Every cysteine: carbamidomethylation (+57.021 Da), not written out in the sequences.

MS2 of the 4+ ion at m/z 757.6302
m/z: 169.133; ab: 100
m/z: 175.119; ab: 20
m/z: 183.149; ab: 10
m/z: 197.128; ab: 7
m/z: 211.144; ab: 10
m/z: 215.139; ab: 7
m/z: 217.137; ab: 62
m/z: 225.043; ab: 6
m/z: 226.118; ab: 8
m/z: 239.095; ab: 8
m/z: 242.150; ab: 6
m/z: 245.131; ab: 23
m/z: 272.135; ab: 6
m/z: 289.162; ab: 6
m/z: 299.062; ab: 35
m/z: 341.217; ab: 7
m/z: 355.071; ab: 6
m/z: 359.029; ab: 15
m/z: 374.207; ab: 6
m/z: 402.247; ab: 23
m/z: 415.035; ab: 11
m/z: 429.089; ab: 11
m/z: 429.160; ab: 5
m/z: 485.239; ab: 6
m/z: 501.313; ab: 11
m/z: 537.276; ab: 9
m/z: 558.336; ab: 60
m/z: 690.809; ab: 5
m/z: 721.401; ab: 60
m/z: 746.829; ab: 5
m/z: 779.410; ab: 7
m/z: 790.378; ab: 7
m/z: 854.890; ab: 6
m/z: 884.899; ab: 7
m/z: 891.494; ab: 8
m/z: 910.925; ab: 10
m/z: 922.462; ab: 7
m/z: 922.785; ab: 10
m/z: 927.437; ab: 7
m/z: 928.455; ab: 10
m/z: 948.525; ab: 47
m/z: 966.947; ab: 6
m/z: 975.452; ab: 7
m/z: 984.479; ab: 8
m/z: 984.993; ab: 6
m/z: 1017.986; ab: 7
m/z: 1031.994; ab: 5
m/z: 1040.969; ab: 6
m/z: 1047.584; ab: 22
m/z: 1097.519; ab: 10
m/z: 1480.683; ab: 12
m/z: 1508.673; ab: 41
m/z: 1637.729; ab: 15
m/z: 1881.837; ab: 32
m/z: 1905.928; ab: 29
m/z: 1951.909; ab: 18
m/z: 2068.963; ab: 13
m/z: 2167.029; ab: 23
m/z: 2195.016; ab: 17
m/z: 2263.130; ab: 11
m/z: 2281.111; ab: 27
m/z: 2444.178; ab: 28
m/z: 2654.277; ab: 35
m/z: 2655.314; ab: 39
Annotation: 175.119 [y1 +R]; 289.162 [y2 +N]; 402.247 [y3 +L]; 501.313 [y4 +V]; 558.336 [y5 +G]; 721.401 [y6 +Y]; 891.494 [y8 +GI]; 948.525 [y9 +G]; 1047.584 [y10 +V]; 2068.963 [y18]; 2281.111 [y20 +LV]; 2444.178 [y21 +Y]; 245.131 [b2 +LM]; 1881.837 [b15]; 272.135 [y2-NH3]; 2263.130 [y20-H2O]; 217.137 [a2]; 183.149 [PI-CO internal]; 211.144 [PI internal]; 242.150 [IQ internal]; 374.207 [PIY internal]
Suggested sequence: LMEPIYLVEIQCPEQVVGGIYGVLNR with a calcium ion in place of two protons (+37.947 Da); the site is not settled
How sure: fairly confident, 90%
Next best: none in contention
Neutral mass: 3026.492 Da

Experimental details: The sample is from Cricetulus griseus. The study asks why mutant Chinese hamster ovary cells (CHO-MG) take up less polyamine and resist the polyamine synthesis inhibitor MGBG. Label-free membrane proteomics compared four biological replicates each of wild-type CHO and CHO-MG cells, alongside genome sequencing and knockdown or complementation of ATP13A3. Conditions of this sample: strain: CHO cells; material: cells; extract: membrane fraction. Protein cleavage by trypsin. Which instrument? Q Exactive HF. Where isotope peaks gave a fragment's charge, it was converted to its singly charged m/z.